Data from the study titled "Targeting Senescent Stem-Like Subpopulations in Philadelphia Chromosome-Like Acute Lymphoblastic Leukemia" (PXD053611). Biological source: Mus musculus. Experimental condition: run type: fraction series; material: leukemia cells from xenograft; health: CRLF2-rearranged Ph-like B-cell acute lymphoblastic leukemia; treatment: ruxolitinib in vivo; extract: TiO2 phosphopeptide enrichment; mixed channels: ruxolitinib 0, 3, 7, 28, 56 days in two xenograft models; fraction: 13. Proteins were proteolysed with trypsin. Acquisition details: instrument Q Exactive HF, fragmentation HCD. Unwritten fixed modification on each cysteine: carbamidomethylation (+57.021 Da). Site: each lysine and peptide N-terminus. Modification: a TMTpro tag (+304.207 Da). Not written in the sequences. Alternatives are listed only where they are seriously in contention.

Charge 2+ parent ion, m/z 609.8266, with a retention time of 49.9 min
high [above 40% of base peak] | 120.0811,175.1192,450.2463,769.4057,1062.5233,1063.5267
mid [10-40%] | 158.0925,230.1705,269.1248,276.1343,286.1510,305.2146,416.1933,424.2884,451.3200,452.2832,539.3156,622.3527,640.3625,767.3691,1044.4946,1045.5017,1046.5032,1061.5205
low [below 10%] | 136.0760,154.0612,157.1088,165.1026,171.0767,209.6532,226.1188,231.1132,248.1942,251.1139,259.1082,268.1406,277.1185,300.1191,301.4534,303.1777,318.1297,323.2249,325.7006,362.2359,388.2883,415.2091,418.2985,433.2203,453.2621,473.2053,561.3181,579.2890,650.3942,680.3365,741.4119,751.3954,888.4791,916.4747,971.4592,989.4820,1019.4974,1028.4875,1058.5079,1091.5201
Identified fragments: 175.12 (y(1)), 303.18 (y(2)), 450.25 (y(3)), 579.29 (y(4)), 680.34 (y(5)), 767.37 (y(6)), 452.28 (b(1)), 539.32 (b(2)), 640.36 (b(3)), 769.41 (b(4)), 916.47 (b(5)), 157.11 (y(1)-18), 158.09 (y(1)-17), 286.15 (y(2)-17), 433.22 (y(3)-17), 622.35 (b(3)-18), 751.40 (b(4)-18), 424.29 (a(1)), 741.41 (a(4)), 888.48 (a(5)), 259.11 (EF-18 internal), 276.13 (FQ internal), 277.12 (EF internal), 300.12 (STE-18 internal), 318.13 (STE internal), 120.08 (Imm-F), 305.21 (intact tag)
Candidates:
1. FSTEFQR (99%)
PTMs: only the fixed ones; Molecular formula: C49[13C]7H84N12[15N]2O16; Calculated mass: 1217.6365 Da; Error: +1.7 ppm; Explained intensity: 49%; Bond coverage: 6 of 6; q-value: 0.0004; Order taken from the database: none